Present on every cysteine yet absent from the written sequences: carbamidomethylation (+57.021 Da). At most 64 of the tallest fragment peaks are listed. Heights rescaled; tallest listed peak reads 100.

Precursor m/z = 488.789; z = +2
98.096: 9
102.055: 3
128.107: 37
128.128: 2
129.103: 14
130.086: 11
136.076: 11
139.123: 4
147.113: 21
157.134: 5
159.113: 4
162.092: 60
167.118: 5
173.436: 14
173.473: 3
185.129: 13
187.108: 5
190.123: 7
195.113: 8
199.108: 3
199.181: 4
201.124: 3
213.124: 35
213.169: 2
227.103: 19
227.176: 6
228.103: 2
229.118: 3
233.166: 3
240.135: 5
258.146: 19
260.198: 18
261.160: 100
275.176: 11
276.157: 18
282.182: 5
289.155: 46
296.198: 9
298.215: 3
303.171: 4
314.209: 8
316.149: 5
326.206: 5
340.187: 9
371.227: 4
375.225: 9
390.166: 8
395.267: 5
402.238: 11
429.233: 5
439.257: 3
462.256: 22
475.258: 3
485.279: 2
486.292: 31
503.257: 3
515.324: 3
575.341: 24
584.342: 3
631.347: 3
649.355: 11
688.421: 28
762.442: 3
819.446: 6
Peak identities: {"y1": 147.113, "y2": 276.157, "y3": 375.225, "y4": 462.256, "y5": 575.341, "y6": 688.421, "b2": 289.155, "b3": 402.238, "b4": 515.324, "y1-H2O": 129.103, "y1-NH3": 130.086, "y2-H2O": 258.146, "b5-H2O": 584.342, "a1": 98.096, "a2": 261.160, "int. SV-CO": 159.113, "int. SV": 187.108, "int. IL-CO": 199.181, "int. LS": 201.124, "int. IL": 227.176, "int. VE": 229.118, "int. ILS-H2O": 296.198, "int. ILS": 314.209, "int. SVE": 316.149, "int. LSVE": 429.233, "imm(E)": 102.055, "imm(Y)": 136.076}
Sequence: (+26)-VYILSVEK
Conf.: 0.80
Neutral mass: 975.563 Da

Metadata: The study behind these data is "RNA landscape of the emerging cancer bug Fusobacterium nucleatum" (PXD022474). Sample species: Fusobacterium nucleatum subsp. nucleatum ATCC 23726. Experimental condition: strain: ATCC 23726. Protease: trypsin. Instrument used: Orbitrap Fusion. Fragmentation used: HCD.